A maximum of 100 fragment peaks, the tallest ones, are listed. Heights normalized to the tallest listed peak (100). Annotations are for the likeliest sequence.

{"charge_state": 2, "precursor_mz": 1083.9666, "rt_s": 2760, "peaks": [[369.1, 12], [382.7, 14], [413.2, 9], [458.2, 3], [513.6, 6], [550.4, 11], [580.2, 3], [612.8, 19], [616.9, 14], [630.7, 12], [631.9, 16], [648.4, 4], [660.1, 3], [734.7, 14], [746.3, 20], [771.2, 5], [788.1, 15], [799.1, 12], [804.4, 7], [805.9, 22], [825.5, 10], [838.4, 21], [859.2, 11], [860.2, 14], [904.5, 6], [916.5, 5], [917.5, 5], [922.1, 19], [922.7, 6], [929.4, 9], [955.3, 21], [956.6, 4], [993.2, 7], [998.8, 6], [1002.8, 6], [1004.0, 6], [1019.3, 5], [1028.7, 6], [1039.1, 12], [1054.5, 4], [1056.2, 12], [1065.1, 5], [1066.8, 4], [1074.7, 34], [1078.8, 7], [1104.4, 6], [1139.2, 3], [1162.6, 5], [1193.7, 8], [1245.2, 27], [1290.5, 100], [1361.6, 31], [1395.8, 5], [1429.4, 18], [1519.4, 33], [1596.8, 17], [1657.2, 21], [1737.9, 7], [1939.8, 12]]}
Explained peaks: y8 (922.1) | y9 +A (993.2) | y12 +PAE (1290.5) | y13 +A (1361.6) | y15 +SA (1519.4) | y18^2+ +ASM (904.5) | y19 +M (1939.8) | b8 (805.9) | b13 (1245.2) | b15 +PS (1429.4) | y10-H2O (1104.4) | b8-H2O (788.1) | b9-H2O (859.2) | b9-NH3 (860.2) | precursor-H2O^2+ (1074.7)
Top hit: QVMASMSAAPAEAPSC(+71.04)AC(+71.04)GDK
ID confidence: very high, 99%
Molecular formula: C86H143N25O32S4
Mass error: -1.3 ppm
Matched intensity: 47%
Cleavages seen: 8 of 20
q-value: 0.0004
Observed mass: 2165.919 Da
Order taken from the database: Q1-V2, A4-M6, S7-A8, P10-E12, P14-S15, C16-K21

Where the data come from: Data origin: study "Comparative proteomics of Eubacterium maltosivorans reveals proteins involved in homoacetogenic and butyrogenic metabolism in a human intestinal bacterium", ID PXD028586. The specimen is from Eubacterium maltosivorans. The sample: material: cells; time: late exponential phase. The sample was digested using trypsin. The measurements used LTQ Orbitrap as the mass spectrometer and CID for fragmentation. Expect fragment mass errors of up to 0.5 m/z.